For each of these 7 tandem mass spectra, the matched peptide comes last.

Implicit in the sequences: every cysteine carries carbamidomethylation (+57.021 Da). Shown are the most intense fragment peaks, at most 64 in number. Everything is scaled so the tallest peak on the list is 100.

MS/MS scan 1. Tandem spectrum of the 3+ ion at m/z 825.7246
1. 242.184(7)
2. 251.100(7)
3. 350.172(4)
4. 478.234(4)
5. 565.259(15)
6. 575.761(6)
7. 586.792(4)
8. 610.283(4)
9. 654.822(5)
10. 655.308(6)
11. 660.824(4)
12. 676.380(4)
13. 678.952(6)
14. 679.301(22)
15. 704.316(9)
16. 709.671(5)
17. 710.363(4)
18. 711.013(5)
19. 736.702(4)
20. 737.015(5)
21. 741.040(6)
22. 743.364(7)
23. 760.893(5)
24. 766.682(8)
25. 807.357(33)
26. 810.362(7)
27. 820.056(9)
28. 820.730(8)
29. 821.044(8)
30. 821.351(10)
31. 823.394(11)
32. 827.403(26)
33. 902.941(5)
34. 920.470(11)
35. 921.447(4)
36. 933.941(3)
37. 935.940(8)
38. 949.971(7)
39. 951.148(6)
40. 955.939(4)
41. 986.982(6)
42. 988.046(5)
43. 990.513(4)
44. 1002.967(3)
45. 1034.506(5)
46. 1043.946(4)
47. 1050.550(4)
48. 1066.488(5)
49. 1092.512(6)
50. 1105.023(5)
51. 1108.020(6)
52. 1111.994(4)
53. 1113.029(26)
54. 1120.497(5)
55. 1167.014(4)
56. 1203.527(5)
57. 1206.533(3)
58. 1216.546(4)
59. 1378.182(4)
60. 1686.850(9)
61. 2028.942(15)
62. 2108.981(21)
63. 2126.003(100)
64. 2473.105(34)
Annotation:
478.234 → y4
565.259 → y5 +S
679.301 → y6 +N
807.357 → y7 +Q
1034.506 → y9 +NL
1206.533 → y11 +GD
935.940 → y16^2+
2028.942 → y18 +TG
2126.003 → y19 +P
1113.029 → y20^2+ +V
251.100 → b2 +SY
350.172 → b3 +V
955.939 → b17^2+
2108.981 → y19-17
823.394 → b8-18
654.822 → b12-18^2+
820.056 → parent-17^3+
Best match: SYVPTGHVWLEGDNLQNSTDSR
Chance of being right: 90%
Explained intensity: 48%; Protein's organism: Mus musculus; Precursor neutral mass: 2474.152 Da

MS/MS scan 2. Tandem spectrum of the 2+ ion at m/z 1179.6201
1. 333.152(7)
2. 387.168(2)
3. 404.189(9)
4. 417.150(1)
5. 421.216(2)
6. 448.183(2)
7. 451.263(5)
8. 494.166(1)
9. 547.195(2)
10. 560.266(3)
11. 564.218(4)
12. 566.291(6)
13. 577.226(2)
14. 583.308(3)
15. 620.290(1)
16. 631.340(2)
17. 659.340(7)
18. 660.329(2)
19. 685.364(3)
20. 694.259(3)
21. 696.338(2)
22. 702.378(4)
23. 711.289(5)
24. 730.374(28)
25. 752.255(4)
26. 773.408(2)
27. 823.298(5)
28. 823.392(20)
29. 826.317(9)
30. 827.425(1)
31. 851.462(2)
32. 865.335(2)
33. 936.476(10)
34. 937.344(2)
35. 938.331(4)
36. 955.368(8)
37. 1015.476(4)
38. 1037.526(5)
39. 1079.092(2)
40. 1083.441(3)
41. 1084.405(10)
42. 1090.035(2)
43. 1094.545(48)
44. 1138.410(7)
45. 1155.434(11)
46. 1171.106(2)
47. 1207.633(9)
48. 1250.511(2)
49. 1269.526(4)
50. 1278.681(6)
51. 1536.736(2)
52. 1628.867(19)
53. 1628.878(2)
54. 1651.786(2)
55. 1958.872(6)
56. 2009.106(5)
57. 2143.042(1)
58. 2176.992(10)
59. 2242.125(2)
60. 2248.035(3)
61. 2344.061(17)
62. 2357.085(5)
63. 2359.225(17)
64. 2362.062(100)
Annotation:
773.408 → y6
1628.867 → y14
2009.106 → y18
560.266 → b5
659.340 → b6 +V
730.374 → b7 +A
827.425 → b8 +P
631.340 → a6
702.378 → a7
1171.106 → parent-17^2+
Best match: SDFPLVAPPTNYGLLEQLQQK
Chance of being right: 90%
Explained intensity: 15%; Protein's organism: Mus musculus; Precursor neutral mass: 2357.226 Da

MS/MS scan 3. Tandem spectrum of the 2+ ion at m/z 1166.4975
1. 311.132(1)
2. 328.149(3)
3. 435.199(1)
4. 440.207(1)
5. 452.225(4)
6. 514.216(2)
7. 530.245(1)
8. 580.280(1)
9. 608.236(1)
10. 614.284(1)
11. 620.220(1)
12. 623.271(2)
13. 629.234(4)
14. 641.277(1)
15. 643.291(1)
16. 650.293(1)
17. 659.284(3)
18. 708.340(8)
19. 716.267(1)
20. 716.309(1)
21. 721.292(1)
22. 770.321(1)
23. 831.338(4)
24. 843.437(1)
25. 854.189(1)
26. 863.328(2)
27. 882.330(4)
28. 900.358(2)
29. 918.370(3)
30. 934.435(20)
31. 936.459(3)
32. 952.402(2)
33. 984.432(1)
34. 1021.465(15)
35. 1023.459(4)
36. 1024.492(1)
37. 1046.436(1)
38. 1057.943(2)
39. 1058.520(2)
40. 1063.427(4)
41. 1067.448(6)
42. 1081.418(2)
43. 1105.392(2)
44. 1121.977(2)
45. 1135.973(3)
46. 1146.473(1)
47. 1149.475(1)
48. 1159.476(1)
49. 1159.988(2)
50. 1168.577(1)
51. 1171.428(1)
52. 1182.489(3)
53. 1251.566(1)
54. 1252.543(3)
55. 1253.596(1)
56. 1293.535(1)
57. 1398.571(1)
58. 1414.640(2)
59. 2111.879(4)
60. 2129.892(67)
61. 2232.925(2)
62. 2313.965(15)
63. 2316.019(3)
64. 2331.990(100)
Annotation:
452.225 → y3 +NYR
580.280 → y4 +Q
708.340 → y5 +Q
934.435 → y7 +PE
1021.465 → y8 +S
1251.566 → y10 +TE
1414.640 → y11 +Y
952.402 → y16^2+
2129.892 → y18 +PE
530.245 → b5
659.284 → b6 +E
716.309 → b7 +G
831.338 → b8 +D
918.370 → b9 +S
1081.418 → b10 +Y
1182.489 → b11 +T
1398.571 → b13 +ES
435.199 → y3-17
2111.879 → y18-18
641.277 → b6-18
900.358 → b9-18
1063.427 → b10-18
2331.990 → parent
328.149 → internal TPE
514.216 → internal PETEG
Best match: TTPETEGDSYTESPEQQNYR
Chance of being right: 99%
Explained intensity: 75%; Protein's organism: Mus musculus; Precursor neutral mass: 2330.980 Da

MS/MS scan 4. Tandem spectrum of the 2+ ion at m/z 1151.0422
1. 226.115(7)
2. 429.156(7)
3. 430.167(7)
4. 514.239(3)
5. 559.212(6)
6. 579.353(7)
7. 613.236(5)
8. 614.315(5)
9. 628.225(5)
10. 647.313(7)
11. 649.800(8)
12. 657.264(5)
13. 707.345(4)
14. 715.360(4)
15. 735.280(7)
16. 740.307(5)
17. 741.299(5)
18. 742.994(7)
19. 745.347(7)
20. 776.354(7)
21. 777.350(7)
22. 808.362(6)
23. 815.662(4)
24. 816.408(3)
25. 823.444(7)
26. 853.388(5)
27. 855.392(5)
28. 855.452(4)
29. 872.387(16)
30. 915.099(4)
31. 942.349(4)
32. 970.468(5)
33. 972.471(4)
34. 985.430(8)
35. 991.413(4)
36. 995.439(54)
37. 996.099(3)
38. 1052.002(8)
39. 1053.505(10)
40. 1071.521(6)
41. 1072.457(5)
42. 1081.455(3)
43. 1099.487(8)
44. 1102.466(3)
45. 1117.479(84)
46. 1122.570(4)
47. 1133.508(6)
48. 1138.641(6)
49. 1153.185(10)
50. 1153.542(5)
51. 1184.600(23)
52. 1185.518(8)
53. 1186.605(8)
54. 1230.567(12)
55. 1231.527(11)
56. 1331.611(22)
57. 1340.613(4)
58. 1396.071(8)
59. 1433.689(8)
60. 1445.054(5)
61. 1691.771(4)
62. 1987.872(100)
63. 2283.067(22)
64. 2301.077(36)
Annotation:
647.313 → y6
776.354 → y7 +E
1117.479 → y10 +PED
1230.567 → y11 +L
1331.611 → y12 +T
1987.872 → y18
970.468 → b9
1071.521 → b10 +T
1184.600 → b11 +L
985.430 → y18-18^2+
853.388 → b8-18
1053.505 → b10-18
2301.077 → parent
Best match: SLIPSDEEVTLPEDEESGQAR
Chance of being right: 90%
Explained intensity: 47%; Protein's organism: Mus musculus; Precursor neutral mass: 2300.070 Da

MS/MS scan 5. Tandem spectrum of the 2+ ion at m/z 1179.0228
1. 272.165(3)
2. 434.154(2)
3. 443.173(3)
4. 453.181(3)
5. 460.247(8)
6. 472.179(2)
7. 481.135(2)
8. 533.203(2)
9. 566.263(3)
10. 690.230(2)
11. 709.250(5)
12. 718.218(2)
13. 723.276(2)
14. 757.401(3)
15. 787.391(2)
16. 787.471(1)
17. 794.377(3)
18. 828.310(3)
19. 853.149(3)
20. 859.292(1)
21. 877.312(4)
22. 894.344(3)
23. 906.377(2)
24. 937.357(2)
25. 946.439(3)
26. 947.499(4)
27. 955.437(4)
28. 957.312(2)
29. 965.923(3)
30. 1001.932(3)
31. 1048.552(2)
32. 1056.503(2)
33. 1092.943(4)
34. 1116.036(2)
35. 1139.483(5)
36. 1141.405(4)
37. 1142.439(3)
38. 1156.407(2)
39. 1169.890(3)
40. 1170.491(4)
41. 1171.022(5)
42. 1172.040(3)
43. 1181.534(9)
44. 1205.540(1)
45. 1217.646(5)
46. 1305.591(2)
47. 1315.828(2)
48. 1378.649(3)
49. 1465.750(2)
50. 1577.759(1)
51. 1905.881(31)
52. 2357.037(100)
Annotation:
460.247 → y4
787.471 → y7 +LTL
947.499 → y8 +C
1048.552 → y9 +T
1577.759 → y14
1905.881 → y17 +PCA
709.250 → b6
894.344 → b8 +AN
1141.405 → b10 +SC
1001.932 → y18-17^2+
877.312 → b8-17
1170.491 → parent-17^2+
2357.037 → parent
443.173 → internal NPCA
Best match: SSYNPCANSCPATCLTLSTPR
Chance of being right: 90%
Explained intensity: 62%; Precursor neutral mass: 2356.031 Da

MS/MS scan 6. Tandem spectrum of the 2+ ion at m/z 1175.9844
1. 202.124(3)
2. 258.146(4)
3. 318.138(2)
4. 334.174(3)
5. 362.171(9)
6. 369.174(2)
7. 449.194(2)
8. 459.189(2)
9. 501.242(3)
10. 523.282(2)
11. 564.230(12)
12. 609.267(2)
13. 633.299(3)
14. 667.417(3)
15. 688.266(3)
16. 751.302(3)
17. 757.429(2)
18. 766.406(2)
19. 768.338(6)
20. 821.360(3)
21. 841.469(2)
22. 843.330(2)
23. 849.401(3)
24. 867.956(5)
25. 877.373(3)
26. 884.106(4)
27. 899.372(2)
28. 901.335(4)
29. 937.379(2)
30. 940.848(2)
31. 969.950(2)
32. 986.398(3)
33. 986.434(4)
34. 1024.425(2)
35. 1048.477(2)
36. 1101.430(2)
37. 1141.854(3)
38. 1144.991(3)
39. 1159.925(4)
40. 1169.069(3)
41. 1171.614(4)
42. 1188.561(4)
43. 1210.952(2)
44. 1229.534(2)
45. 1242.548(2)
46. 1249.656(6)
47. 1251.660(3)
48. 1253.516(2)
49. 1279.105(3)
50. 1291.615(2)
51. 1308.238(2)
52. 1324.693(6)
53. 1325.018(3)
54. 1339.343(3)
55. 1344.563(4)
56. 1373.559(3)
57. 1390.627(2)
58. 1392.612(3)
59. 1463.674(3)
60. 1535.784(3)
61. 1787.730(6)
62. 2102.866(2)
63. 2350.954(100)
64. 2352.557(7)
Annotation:
768.338 → y6
986.398 → y8 +MS
1787.730 → y15
2102.866 → y18 +LSD
362.171 → b3 +M[Oxidation]TL
564.230 → b5 +SD
258.146 → y2-18
751.302 → y6-17
334.174 → a3
2350.954 → parent
Best match: M[Oxidation]TLSDPSEMDELMSEEAYEK
Chance of being right: 90%
Explained intensity: 48%; Protein's organism: Mus musculus; Precursor neutral mass: 2349.954 Da

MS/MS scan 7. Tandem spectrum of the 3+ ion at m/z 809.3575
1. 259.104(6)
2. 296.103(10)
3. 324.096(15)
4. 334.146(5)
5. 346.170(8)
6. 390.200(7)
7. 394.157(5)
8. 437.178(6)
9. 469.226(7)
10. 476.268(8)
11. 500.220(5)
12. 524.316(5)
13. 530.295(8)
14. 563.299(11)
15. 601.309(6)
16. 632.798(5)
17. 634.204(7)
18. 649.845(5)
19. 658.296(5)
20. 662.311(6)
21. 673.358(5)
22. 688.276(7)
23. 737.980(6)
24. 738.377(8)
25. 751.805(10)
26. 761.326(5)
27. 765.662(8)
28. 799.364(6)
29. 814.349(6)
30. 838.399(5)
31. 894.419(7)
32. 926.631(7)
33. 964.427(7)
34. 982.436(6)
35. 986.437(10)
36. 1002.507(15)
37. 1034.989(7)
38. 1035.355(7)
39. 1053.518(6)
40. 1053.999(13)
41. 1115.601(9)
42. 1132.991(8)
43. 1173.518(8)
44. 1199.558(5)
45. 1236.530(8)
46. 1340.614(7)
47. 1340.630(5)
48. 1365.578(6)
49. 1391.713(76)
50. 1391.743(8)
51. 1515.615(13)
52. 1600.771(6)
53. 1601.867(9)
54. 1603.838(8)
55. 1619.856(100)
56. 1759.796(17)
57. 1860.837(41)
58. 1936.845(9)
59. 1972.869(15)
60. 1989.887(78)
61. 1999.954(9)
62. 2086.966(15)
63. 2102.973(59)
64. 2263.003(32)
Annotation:
476.268 → y4
563.299 → y5 +S
1365.578 → y13
1759.796 → y17
1860.837 → y18 +T
1989.887 → y19 +E
2102.973 → y20 +I
2263.003 → y21 +C
324.096 → b2 +YC
437.178 → b3 +I
1173.518 → y11-18
799.364 → y15-18^2+
1972.869 → y19-17
986.437 → y19-18^2+
296.103 → a2
Best match: YCIETSGIHSSGSMDTHSLESK
Chance of being right: 90%
Explained intensity: 38%; Protein's organism: Mus musculus; Precursor neutral mass: 2425.051 Da

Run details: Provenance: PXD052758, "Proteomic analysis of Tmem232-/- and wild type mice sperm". This sample is of Mus musculus origin. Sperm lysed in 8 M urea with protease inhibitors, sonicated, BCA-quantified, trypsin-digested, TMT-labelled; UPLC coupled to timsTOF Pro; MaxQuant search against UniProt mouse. Proteins were digested with trypsin. The peptides were measured on timsTOF Pro. Fragments with a clear isotope pattern were recalculated as singly charged ions.